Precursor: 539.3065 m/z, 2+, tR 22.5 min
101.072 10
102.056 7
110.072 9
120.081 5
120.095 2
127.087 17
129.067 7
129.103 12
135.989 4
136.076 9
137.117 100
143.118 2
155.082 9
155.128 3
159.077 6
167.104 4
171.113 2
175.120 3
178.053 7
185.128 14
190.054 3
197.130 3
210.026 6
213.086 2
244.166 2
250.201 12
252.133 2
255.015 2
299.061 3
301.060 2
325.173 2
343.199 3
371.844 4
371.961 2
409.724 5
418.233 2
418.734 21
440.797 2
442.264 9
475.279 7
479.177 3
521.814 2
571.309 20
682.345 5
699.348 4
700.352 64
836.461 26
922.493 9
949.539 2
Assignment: GALK[Label:13C(6)15N(2)]EEVASR[Label:13C(6)15N(4)] - high, 99%
Mods: a heavy SILAC label on K4 and a heavy SILAC label on R10; Calculated monoisotopic mass: 1076.5945 Da; Error: +3.7 ppm; Explained intensity: 48%; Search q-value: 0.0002
Explained peaks: 700.352 y6, 836.461 y7, 418.734 y7++, 571.309 y5, 185.128 y1, 250.201 LK[Label:13C(6)15N(2)] internal, 101.072 a2, 442.264 y4, 129.067 b2, 475.279 y8++, 102.056 imm. E, 159.077 AS internal, 682.345 y6-H2O, 409.724 y7-H2O++, 343.199 y3, 143.118 VA-CO internal, 171.113 VA internal, 949.539 y8

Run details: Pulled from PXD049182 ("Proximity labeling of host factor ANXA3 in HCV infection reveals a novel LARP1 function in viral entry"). Conditions of this sample: organism: Homo sapiens; hepatitis C virus; strain: Huh7.5; material: cell lysate streptavidin pull-down; extract: biotinylated proteins, streptavidin enrichment, in-gel trypsin digest. Proteins were digested with trypsin. The measurements used Q Exactive as the mass spectrometer and HCD for fragmentation.